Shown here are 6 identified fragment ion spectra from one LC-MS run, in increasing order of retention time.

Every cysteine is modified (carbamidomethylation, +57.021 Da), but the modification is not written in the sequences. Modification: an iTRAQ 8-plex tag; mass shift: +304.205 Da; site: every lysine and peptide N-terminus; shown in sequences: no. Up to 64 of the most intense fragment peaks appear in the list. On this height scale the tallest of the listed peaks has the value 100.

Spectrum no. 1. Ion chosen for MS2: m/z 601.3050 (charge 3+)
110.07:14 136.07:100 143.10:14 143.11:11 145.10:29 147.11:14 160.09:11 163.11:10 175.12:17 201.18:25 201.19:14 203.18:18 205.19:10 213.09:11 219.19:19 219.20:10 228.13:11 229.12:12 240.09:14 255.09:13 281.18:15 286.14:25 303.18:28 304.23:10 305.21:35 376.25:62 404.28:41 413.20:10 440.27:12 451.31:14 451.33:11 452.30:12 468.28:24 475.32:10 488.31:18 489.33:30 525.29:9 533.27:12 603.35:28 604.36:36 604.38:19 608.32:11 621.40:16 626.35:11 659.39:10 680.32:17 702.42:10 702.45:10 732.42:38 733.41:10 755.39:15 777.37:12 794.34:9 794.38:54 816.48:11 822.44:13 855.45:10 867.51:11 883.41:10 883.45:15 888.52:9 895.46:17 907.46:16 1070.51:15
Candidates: {"ALDQYINFTEQR": "99%"}
Chemical formula: C73[13C]7H124N21[15N]O25
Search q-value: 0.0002
Precursor neutral mass: 1800.893 Da
Ions assigned: Imm-Y 136.07, y1 175.12, y2 303.18, whole tag 305.21, b1 376.25, b2 489.33, y4 533.27, b3 604.36, y5 680.32, b4 732.42, y6-NH3 777.37, y6 794.38, y7 907.46, y8 1070.51

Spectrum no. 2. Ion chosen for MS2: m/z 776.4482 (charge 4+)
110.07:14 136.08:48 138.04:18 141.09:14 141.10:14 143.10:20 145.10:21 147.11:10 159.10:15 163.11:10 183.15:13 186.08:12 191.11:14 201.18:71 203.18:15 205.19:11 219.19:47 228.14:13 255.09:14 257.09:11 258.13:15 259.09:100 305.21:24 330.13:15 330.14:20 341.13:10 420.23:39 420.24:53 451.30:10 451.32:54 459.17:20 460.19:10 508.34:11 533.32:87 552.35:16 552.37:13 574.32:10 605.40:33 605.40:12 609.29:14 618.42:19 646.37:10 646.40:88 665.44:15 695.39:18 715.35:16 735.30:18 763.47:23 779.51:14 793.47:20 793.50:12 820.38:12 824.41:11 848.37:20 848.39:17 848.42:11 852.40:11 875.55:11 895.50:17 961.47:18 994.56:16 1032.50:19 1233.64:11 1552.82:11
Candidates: {"DLIFQGDASISKNNVLNLTK": "90%"}
Chemical formula: C117[13C]21H232N35[15N]3O41
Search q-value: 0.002
Precursor neutral mass: 3101.764 Da
Ions assigned: b1 420.24, y1 451.32, b2 533.32, y2 552.37, a3 618.42, b3 646.40, y3 665.44, y4 779.51, b4 793.47, y5-NH3 875.55, b9-H2O 1233.64

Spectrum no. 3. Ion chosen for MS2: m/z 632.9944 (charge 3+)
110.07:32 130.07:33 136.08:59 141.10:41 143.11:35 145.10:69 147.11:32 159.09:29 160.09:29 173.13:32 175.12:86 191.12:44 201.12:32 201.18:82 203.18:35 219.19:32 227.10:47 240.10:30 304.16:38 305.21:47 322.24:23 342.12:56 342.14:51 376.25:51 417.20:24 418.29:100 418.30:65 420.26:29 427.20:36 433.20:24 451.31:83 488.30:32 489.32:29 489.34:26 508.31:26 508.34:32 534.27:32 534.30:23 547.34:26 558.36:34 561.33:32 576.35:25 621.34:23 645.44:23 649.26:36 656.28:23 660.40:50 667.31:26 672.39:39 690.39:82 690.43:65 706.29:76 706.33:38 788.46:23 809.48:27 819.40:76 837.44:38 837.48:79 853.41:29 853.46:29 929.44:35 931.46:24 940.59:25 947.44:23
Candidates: {"IASNFLQLGSEEER": "99%"}
Chemical formula: C75[13C]7H133N22[15N]O28
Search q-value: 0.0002
Precursor neutral mass: 1895.961 Da
Ions assigned: y1 175.12, y2 304.16, b1 418.30, y3 433.20, b2 489.34, b3-H2O 558.36, b4-H2O 672.39, b4 690.43, y6 706.29, y7 819.40, b5 837.48, y8-H2O 929.44, y8 947.44

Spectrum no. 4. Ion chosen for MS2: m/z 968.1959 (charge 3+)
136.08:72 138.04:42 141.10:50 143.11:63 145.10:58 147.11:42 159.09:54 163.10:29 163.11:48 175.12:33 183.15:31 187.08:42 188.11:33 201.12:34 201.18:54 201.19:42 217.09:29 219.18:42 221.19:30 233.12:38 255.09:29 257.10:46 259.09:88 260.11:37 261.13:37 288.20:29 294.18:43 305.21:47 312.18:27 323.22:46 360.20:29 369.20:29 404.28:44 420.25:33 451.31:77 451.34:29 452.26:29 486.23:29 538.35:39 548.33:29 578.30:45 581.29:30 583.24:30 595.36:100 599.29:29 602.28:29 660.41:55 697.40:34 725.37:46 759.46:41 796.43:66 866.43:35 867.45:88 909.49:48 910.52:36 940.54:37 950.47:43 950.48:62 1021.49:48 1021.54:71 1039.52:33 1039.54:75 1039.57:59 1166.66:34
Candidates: {"DSAFAATAPLTASEVTGVWQGSK": "90%"}
Chemical formula: C115[13C]14H204N32[15N]2O41
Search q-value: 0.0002
Precursor neutral mass: 2901.566 Da
Ions assigned: Imm-W 159.09, b1 420.25, y2 538.35, b3 578.30, y3 595.36, b4 725.37, b6 867.45, y5 909.49, b7-H2O 950.48, b8-H2O 1021.54, b8 1039.54, y8 1166.66

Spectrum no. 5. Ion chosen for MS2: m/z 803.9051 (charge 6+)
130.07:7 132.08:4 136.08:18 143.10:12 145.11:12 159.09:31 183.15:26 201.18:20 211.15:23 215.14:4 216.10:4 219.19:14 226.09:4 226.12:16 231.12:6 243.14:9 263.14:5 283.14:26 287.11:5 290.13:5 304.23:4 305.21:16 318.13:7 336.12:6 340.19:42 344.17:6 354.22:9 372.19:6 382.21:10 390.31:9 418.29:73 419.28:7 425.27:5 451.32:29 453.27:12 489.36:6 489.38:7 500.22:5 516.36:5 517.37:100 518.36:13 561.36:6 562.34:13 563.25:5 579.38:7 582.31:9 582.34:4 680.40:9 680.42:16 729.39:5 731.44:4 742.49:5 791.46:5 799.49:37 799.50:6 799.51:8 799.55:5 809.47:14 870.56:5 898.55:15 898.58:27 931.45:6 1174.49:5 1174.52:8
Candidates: {"IVPQGVPLEIEFSDENPLECASSSQWMVYGDNIETQK": "90%"}
Chemical formula: C198[13C]14H329N51[15N]2O70S2
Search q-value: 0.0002
Precursor neutral mass: 4817.387 Da
Ions assigned: Imm-Y 136.08, Imm-W 159.09, internal SQ 216.10, internal PQ 226.12, internal VY 263.14, whole tag 305.21, internal PLE 340.19, internal VPQG 382.21, a1 390.31, b1 418.29, y1 451.32, y5-NH3^2+ 453.27, a2 489.38, internal PLEC 500.22, b2 517.37, y2-H2O 561.36, y2-NH3 562.34, y2 579.38, y3 680.42, y4-H2O 791.46, b5 799.50, y4 809.47, b6 898.58

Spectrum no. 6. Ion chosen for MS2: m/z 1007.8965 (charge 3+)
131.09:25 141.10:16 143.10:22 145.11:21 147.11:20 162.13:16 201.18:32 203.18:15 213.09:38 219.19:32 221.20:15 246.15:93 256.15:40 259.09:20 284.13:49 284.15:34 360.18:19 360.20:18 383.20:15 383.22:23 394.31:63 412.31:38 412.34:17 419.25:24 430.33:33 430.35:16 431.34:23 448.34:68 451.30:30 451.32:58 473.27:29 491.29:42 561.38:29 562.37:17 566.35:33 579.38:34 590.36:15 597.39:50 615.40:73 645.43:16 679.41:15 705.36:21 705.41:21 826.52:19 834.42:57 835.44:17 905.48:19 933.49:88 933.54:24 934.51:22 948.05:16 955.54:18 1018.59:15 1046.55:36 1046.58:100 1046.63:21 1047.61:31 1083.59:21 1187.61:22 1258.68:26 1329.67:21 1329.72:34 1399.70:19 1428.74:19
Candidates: {"WVDEVIPDAPWVINQEFLDK": "99%"}
Chemical formula: C128[13C]14H213N31[15N]2O39
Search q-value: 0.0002
Precursor neutral mass: 3020.668 Da
Ions assigned: y1 451.32, b1 491.29, a2 562.37, y2 566.35, b2 590.36, y9^2+ 705.41, b4 834.42, b5 933.49, y5 955.54, a6 1018.59, b6 1046.58, y6 1083.59, b8 1258.68, b9 1329.72

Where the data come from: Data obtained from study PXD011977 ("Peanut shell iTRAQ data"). This one is from Arachis hypogaea. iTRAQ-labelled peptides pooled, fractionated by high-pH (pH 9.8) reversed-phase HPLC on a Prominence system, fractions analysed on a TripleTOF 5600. Sample conditions: run type: fraction series; material: shell; extract: high-pH reversed-phase peptide fraction; itraq channels: mixed treatment conditions. Digested with trypsin. Data were collected on TripleTOF 5600.